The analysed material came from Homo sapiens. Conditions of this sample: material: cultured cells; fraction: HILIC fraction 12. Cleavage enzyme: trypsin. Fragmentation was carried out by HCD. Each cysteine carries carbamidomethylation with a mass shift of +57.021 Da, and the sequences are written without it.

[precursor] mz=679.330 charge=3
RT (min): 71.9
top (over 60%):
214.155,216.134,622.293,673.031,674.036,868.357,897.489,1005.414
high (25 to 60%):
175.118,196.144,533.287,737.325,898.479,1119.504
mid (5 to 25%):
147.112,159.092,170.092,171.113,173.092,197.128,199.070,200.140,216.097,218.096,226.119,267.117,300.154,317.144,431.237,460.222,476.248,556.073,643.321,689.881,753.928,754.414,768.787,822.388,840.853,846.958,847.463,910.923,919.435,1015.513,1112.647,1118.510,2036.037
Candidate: SKTTNTWVLHMDGENFR [high]
Explained intensity: 35%; Species: Homo sapiens; Measured neutral mass: 2034.968 Da; Stretches of unproven order: S1-K2, T4-V8, G13-F16
Peak annotations:
ion	m/z
y1	175.118
y5	622.293
y6	737.325
y7	868.357
y8	1005.414
y9	1118.510
y15++	910.923
b2	216.134
b3++	159.092
b3-NH3	300.154
internal TTN	317.144